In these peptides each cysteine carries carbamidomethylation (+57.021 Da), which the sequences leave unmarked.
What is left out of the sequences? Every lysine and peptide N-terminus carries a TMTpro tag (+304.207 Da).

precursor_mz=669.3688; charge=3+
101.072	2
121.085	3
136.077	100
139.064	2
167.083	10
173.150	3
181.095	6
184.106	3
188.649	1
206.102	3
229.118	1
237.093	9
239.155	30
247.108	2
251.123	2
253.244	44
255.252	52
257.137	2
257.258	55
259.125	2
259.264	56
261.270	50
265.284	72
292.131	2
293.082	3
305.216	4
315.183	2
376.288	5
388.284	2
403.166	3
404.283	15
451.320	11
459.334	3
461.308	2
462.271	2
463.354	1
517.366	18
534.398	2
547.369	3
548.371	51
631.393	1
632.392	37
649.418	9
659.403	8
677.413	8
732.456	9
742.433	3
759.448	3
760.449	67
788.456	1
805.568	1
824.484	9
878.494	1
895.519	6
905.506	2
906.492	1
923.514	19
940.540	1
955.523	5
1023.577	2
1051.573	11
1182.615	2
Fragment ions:
* 451.320 = y1 +K
* 548.371 = y2 +P
* 677.413 = y3 +E
* 824.484 = y4 +F
* 955.523 = y5 +M
* 404.283 = b1 +V
* 517.366 = b2 +L
* 632.392 = b3 +D
* 760.449 = b4 +Q
* 923.514 = b5 +Y
* 1051.573 = b6 +Q
* 1182.615 = b7 +M
* 659.403 = y3-H2O
* 742.433 = b4-H2O
* 905.506 = b5-H2O
* 906.492 = b5-NH3
* 376.288 = a1
* 732.456 = a4
* 895.519 = a5
* 1023.577 = a6
* 229.118 = int. LD
* 292.131 = int. QY
* 101.072 = immonium Q
* 136.077 = immonium Y
* 305.216 = whole tag
Sequences that fit:
1. VLDQYQMFEPK | 99%
PTMs: only the fixed ones
Intensity explained: 47%
Neutral mass: 2005.085 Da
Termini: one end was not made by the enzyme
Order taken from the database: none

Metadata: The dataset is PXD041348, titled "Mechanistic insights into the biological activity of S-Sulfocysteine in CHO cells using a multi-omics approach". The biological material was derived from Cricetulus griseus. The sample: run type: fraction series; strain: CHO-K1 GS; material: cells; extract: tryptic peptides, high pH reversed-phase fraction; fraction: fraction 3. The peptides result from digestion with trypsin. MS/MS acquired on timsTOF Pro.